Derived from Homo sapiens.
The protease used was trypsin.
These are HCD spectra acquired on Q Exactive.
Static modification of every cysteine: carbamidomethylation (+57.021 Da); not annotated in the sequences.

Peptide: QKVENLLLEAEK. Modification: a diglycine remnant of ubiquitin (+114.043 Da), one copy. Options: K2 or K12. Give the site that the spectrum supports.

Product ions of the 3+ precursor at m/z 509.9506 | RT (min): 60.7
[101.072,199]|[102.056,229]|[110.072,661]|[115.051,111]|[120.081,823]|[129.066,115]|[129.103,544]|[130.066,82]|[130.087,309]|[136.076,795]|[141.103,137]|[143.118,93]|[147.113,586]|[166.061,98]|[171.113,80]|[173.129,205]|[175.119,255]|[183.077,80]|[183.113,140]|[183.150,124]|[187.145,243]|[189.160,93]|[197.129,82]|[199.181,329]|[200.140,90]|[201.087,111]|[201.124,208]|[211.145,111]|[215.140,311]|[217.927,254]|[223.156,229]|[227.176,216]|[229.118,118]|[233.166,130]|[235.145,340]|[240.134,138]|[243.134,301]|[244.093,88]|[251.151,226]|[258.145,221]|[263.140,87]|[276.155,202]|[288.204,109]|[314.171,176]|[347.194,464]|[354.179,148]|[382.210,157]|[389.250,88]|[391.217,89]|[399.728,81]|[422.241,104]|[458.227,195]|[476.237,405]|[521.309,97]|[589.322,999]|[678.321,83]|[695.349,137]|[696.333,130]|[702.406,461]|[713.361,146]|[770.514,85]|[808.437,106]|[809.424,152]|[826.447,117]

Site = K2; peptide = QK(gg)VENLLLEAEK. Take y1+ at 147.113, y3+ at 347.194 and y5+ at 589.322: this evidence fits K2 and not K12.

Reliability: 99%
Fragment annotation: {"a1+": 101.072, "imm E": 102.056, "y1-H2O+": 129.103, "y1-NH3+": 130.087, "y1+": 147.113, "y2-H2O+": 258.145, "y2+": 276.155, "internal-LEA": 314.171, "y3+": 347.194, "b2-NH3+": 354.179, "y4-H2O+": 458.227, "y4+": 476.237, "y5+": 589.322, "b5-H2O+": 695.349, "b5-NH3+": 696.333, "y6+": 702.406, "b5+": 713.361, "b6-H2O+": 808.437, "b6-NH3+": 809.424, "b6+": 826.447}